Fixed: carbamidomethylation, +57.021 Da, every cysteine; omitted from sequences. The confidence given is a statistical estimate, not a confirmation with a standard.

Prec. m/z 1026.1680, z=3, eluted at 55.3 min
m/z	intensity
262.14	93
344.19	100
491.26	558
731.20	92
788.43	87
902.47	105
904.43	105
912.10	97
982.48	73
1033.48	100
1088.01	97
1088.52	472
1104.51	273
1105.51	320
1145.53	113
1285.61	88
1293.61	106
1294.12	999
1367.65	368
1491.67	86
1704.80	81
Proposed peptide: K(+114.04)TFPTVNPSTGEVICQVAEGNKEDVDK (confidence 90%)
Formula: C130H210N36O48S | Bonds covered: 9 of 26 | From protein: Aldehyde dehydrogenase, mitochondrial (Aldh2, P47738) | Position in protein: 54-80 | Residues whose order the peaks leave open: K1-T2, P4-V6, P8-I14, C15-V17, G20-V25, D26-K27
Explained peaks: 491.26 b3, 1105.51 y10 13C, 1104.51 y10, 1293.61 y24^2, 902.47 b7, 904.43 y8, 1033.48 y9, 344.19 b2, 1088.01 y20^2, 262.14 y2, 788.43 b6, 1491.67 y13, 982.48 b8-17

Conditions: Sample origin: Mus musculus. The study profiles protein ubiquitination in mouse macrophages polarized by different stimuli. Macrophages treated with PBS (control), LPS (pro-inflammatory) or IL-4 (alternative stimulation) were subjected to ubiquitin-remnant (K-ε-GG) peptide enrichment and label-free LC-MS/MS, one run per condition. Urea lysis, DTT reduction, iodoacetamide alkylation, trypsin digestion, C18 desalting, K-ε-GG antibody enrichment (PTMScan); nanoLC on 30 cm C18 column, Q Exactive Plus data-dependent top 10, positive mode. Experimental condition: material: macrophages; treatment: lipopolysaccharide; extract: K-ε-GG ubiquitin remnant peptide enrichment. Digest: trypsin. How were the ions fragmented? By HCD.